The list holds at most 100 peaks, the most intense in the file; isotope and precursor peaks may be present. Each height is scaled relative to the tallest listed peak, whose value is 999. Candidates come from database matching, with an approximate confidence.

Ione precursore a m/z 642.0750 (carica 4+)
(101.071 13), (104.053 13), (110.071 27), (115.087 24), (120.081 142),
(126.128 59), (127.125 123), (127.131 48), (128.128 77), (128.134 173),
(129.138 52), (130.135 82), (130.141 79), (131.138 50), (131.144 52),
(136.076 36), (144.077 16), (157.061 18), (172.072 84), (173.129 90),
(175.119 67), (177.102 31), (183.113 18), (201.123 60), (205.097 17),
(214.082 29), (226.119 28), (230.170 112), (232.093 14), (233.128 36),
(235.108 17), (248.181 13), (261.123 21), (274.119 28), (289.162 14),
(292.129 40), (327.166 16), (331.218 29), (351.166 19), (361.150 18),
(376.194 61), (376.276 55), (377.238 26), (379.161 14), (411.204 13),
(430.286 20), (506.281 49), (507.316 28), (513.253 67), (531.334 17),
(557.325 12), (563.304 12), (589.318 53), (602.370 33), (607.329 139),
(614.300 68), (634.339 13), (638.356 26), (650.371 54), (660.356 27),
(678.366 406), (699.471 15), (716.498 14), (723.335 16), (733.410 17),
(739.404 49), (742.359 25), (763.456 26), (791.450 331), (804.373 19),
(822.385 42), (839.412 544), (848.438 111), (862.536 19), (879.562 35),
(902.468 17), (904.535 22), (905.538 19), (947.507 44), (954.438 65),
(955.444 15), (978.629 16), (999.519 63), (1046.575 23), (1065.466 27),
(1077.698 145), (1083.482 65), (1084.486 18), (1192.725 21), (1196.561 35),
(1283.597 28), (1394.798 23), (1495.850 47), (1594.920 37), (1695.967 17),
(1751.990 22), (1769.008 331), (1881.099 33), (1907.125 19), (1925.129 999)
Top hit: [TMT6plex]-FETALLSSGFSLEDPQTHSNR
Posterior probability: 99%
Modified residues: a TMT 6/10/11-plex tag on the N-terminus; Chemical formula: C109[13C]4H174N29[15N]O38; Calculated monoisotopic mass: 2564.2710 Da; Mass error: -0.0 ppm; Bond coverage: 17 of 20; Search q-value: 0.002; From protein: Heat shock protein HSP 90-beta (HSP90AB1, P08238); Neutral mass: 2564.271 Da; Specificity: one end was not made by the enzyme
Peaks accounted for: y7 = 839.412, b4 = 678.366, b5 = 791.450, tag reporter = 128.134, imm(F) = 120.081, b3 = 607.329, tag reporter = 127.125, cleaved tag = 230.170, internal-LS-CO = 173.129, tag reporter = 130.135, tag reporter = 130.141, tag reporter = 128.128, y5 = 614.300, y4 = 513.253, y1 = 175.119, y9 = 1083.482, y8 = 954.438, y3 = 376.194, internal-LS = 201.123, tag reporter = 126.128, a4 = 650.371, b3-H2O = 589.318, tag reporter = 131.144, tag reporter = 129.138, tag reporter = 131.138, b2 = 506.281, tag reporter = 127.131, y7-NH3 = 822.385, internal-SGF = 292.129, y10 = 1196.561, internal-GF-CO = 177.102, internal-SSG-H2O = 214.082, internal-SGF-H2O = 274.119, y11 = 1283.597, internal-PQ = 226.119, y9-H2O = 1065.466, imm(H) = 110.071, b4-H2O = 660.356, b1 = 377.238, a5 = 763.456, y6 = 742.359, b6 = 904.535, b6 iso1 = 905.538, internal-LS-H2O = 183.113, y9 iso1 = 1084.486, internal-FS = 235.108, internal-GF = 205.097, internal-PQT = 327.166, y8 iso1 = 955.444, y2 = 289.162, internal-SSGF = 379.161, internal-SSG = 232.093, imm(Q) = 101.071, y7-H2O^2+ = 411.204

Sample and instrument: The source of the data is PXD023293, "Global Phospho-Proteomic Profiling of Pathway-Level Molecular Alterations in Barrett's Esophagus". The sample originates from Homo sapiens. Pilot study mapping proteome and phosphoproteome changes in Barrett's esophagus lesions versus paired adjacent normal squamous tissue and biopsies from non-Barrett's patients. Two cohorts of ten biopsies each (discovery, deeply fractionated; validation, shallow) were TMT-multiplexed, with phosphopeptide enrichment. Recorded for this sample: material: esophageal biopsy; multiplexed: Barrett's esophagus, paired adjacent normal and non-Barrett's control biopsies. The protein sample was treated with trypsin for digestion. Run on Q Exactive HF-X. Fragment peaks have been charge-reduced to 1+ wherever their charge could be determined.